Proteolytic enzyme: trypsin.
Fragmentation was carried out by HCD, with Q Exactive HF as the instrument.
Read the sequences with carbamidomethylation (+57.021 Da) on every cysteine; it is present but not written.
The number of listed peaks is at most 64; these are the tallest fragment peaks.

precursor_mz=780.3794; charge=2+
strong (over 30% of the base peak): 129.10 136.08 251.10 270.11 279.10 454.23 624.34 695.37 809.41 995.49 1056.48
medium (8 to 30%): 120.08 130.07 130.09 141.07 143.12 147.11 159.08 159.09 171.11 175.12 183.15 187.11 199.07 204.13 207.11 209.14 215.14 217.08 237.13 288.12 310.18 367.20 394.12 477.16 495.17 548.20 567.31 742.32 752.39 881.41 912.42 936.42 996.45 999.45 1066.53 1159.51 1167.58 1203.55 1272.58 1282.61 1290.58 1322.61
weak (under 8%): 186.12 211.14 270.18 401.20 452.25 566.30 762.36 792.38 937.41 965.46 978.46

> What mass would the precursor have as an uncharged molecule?
M = (m/z − 1.00728) × 2 = 1558.744 Da.

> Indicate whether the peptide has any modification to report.
Negative.

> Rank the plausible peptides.
GIVSFGSGLGCNTYK
P(correct): 99%

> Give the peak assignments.
147.11 = y(1); 310.18 = y(2); 742.32 = y(6); 912.42 = y(8); 999.45 = y(9); 1056.48 = y(10); 1203.55 = y(11); 1290.58 = y(12); 171.11 = b(2); 270.18 = b(3); 129.10 = y(1)-18; 130.09 = y(1)-17; 143.12 = a(2); 120.08 = imm. F; 136.08 = imm. Y

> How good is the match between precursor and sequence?
theoretical_mz=780.3798; error=-0.5 ppm.

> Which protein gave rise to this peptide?
EF-hand domain family member D2 (EFHD2, A0A8D1V3I1), residues 301 to 315 (other genes whose proteins hold it: 2).

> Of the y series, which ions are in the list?
y1, y2, y6, y8, y9, y10, y11 and y12.

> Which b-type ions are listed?
b2 and b3.